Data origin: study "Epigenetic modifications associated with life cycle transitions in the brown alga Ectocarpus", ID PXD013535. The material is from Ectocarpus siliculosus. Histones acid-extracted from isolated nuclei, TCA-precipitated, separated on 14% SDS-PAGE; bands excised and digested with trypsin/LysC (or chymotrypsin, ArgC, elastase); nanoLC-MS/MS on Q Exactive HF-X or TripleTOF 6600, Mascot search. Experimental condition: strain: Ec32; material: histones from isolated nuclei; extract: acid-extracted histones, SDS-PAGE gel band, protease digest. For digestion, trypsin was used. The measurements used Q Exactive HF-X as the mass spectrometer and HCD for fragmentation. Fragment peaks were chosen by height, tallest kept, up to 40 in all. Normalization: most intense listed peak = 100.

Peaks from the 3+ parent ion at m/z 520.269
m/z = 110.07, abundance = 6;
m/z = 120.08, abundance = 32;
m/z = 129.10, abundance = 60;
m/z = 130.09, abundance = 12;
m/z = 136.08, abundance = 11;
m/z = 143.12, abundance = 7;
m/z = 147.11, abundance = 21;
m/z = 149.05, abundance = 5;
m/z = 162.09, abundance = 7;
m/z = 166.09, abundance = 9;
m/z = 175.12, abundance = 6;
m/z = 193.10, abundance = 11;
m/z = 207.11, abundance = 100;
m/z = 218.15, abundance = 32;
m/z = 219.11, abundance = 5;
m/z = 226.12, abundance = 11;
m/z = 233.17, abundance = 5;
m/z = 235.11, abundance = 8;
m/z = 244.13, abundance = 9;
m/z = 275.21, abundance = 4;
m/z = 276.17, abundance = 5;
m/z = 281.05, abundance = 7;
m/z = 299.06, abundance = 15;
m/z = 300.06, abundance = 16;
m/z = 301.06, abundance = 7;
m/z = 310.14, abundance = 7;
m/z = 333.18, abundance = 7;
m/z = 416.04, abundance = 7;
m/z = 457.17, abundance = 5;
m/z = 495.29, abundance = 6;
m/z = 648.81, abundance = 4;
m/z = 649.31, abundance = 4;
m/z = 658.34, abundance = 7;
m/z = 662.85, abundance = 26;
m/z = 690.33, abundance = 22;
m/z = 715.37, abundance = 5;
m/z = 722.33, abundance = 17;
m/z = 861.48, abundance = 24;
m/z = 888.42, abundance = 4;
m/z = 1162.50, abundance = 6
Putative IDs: {"SFGYDKPNVEFKK": "90%"}
Chemical formula: C73H107N17O21; Theoretical neutral mass: 1557.7827 Da; Intensity explained: 57%; From protein: Arsenite methyltransferase (Esi_0180_0016, D7FNT5); Residues: 189-201; Organism: Ectocarpus siliculosus; Precursor neutral mass: 1557.785 Da
Peak identities: y1 at 147.11, y2 at 275.21, y7 at 861.48, y8^2 at 495.29, y11^2 at 662.85, b2 at 235.11, y1-H2O at 129.10, y1-NH3 at 130.09, a2 at 207.11, internal-DK at 244.13, internal-FK at 276.17, immonium F at 120.08, immonium Y at 136.08